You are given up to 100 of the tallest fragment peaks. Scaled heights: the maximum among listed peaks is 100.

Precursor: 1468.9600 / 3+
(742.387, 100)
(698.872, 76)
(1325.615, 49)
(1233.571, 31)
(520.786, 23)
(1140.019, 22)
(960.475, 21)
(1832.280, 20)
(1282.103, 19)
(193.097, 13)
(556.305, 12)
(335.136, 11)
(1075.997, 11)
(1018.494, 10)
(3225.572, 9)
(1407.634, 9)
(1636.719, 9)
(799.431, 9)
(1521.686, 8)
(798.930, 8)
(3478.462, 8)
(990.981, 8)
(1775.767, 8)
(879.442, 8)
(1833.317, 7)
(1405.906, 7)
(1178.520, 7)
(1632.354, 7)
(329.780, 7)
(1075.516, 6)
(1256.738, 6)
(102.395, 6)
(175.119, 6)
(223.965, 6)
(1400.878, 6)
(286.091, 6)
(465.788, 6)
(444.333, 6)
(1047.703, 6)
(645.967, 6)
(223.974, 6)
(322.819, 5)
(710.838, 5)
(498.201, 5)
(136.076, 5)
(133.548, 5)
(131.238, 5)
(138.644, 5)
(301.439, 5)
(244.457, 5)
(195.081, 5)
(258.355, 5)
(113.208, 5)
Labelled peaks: 175.119 is y1; 520.786 is y8 2+; 556.305 is y9 2+; 698.872 is y12 2+; 742.387 is y13 2+; 798.930 is y14 2+; 960.475 is y16 2+; 1140.019 is y19 2+; 1407.634 is y24 2+; 1521.686 is y26 2+; 1636.719 is y28 2+; 1832.280 is y31 2+; 335.136 is b3; 498.201 is b4; 193.097 is a2; 136.076 is imm(Y); 799.431 is y14 2+ iso1
Likeliest peptide: GYNYDEDFEDDDLYGQ(deam)SVEDDYC(cam)ISPSTAAQFIYSRR (confidence 55%); alternatively GYNYDEDFEDDDLYGQSVEDDYC(cam)ISPSTAAQFIYSRR via the M+1 peak (confidence 30%)
Either deamidation, or the instrument picked a heavier isotope.
Protein: HBS1-like protein (HBS1L, Q9Y450) | Residues: 9-45 | Species: Homo sapiens

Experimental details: The analysed material came from Homo sapiens. Sample conditions: strain: K562; material: cytoplasmic fraction; extract: total protein; method: nanoLC-MS/MS Q Exactive Plus, data-dependent. The digesting enzyme was trypsin. The data were collected using HCD fragmentation.